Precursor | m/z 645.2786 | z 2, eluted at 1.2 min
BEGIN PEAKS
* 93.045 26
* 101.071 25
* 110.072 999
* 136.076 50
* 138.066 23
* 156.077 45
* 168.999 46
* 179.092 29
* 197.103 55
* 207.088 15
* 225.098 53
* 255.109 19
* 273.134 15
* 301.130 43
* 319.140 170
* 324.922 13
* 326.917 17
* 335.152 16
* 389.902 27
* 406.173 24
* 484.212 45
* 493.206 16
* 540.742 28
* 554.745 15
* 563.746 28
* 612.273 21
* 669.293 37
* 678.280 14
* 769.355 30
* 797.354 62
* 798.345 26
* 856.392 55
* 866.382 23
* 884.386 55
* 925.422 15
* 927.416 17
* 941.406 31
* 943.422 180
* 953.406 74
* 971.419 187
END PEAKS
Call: [-17.0265]-QTDRQGQSSHY
Reliability: 0.99
Mods: cyclisation to pyroglutamate on the N-terminus
Chemical formula: C52H76N18O21
Explained intensity: 85%
Cleavages seen: 7 of 10
Species: Homo sapiens
Measured neutral mass: 1288.543 Da
Fragment annotation: 319.140 = y2 | 406.173 = y3 | 493.206 = y4 | 678.280 = y6 | 484.212 = b4 | 612.273 = b5 | 669.293 = b6 | 335.152 = b6(2+) | 797.354 = b7 | 884.386 = b8 | 971.419 = b9 | 554.745 = b10(2+) | 301.130 = y2-H2O | 866.382 = b8-H2O | 953.406 = b9-H2O | 769.355 = a7 | 856.392 = a8 | 943.422 = a9 | 197.103 = internal SH-CO | 207.088 = internal SH-H2O | 225.098 = internal SH | 101.071 = Q immonium | 110.072 = H immonium | 136.076 = Y immonium

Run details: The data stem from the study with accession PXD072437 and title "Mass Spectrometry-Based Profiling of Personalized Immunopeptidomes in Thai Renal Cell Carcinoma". Source organism: Homo sapiens. Sample conditions: material: kidney tumour tissue; clinical group: renal cell carcinoma; extract: HLA class I immunopeptides (W6/32 immunoprecipitation); fraction: 9. Prep note: protease digestion skipped. Spectra from Q Exactive HF.